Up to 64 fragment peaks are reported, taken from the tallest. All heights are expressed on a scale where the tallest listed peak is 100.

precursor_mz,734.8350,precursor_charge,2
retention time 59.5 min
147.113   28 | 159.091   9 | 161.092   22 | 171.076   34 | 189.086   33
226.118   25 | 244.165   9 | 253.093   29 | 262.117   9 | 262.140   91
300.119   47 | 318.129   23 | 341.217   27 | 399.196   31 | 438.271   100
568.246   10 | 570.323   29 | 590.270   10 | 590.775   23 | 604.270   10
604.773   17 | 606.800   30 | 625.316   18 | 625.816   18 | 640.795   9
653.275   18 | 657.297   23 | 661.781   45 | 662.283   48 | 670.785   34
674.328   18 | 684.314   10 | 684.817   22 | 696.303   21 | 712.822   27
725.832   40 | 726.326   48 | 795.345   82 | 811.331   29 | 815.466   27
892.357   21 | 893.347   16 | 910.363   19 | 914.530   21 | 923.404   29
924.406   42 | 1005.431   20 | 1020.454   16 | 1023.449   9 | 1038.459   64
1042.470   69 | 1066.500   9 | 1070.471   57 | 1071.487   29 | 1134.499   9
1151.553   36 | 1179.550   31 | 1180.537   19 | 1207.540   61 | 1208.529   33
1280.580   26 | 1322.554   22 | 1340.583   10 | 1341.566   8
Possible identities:
1. TSELNLDQFHDK plus a sodium ion in place of a proton (+21.982 Da), site not determined (0.90)
Protein match: Calnexin (Canx, P35565)
What each peak is: 147.11 -> y1, 161.09 -> a2, 171.08 -> b2-H2O, 189.09 -> b2, 253.09 -> int HD, 262.14 -> y2, 300.12 -> b3-H2O, 318.13 -> b3, 341.22 -> int LNL, 399.20 -> y3, 604.27 -> b10^2+, 640.80 -> y10^2+, 653.28 -> b11-NH3^2+, 657.30 -> y5-NH3, 661.78 -> b11^2+, 662.28 -> b11^2+ iso1, 674.33 -> y5, 684.31 -> y11^2+, 725.83 -> precursor-H2O^2+, 726.33 -> precursor-NH3^2+, 795.35 -> b7, 811.33 -> y6, 923.40 -> b8, 924.41 -> y7, 1020.45 -> y8-H2O, 1038.46 -> y8, 1070.47 -> b9, 1134.50 -> y9-NH3, 1151.55 -> y9, 1207.54 -> b10, 1280.58 -> y10, 1322.55 -> b11

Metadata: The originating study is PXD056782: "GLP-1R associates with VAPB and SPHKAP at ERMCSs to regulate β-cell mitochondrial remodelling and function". The sample was obtained from Rattus norvegicus. Conditions of this sample: material: beta cell line (insulinoma cells); extract: anti-FLAG co-immunoprecipitate, on-bead tryptic digest. Digestion of the proteins employed trypsin. Instrument = Q Exactive; fragmentation = HCD.